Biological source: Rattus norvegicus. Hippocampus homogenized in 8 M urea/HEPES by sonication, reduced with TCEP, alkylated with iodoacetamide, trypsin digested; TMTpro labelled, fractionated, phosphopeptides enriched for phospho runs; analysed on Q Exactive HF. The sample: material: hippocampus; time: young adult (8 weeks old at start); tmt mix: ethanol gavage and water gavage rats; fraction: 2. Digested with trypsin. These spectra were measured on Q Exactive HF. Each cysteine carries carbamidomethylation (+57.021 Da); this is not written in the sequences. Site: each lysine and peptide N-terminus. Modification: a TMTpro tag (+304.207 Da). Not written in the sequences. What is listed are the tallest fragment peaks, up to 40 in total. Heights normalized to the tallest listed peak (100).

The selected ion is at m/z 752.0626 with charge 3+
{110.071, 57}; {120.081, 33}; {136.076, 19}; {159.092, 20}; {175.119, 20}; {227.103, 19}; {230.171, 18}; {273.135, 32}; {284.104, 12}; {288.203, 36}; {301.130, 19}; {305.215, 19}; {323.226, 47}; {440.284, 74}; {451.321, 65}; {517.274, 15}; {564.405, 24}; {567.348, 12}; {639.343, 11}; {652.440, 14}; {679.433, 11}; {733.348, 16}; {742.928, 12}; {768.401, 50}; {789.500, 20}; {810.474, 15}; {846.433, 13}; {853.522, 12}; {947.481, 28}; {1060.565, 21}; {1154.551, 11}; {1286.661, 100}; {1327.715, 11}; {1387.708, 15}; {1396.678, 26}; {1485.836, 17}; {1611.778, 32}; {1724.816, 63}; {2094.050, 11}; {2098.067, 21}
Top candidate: NWYVTPEITITDNDLR
Posterior probability: 0.99
Mods: only the fixed ones; Chemical formula: C95[13C]7H157N23[15N]2O32; Calculated mass: 2253.1602 Da; Mass error: +2.6 ppm; Share of listed intensity explained: 35%; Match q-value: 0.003; Observed mass: 2253.166 Da; Order not shown by the fragments: N1-Y3, P6-E7, T11-D12, N13-D14
Peak labels: 175.119 y1; 288.203 y2; 517.274 y4; 733.348 y6; 846.433 y7; 947.481 y8; 1060.565 y9; 1286.661 y11; 1387.708 y12; 768.401 b3; 136.076 imm Y; 159.092 imm W; 305.215 intact tag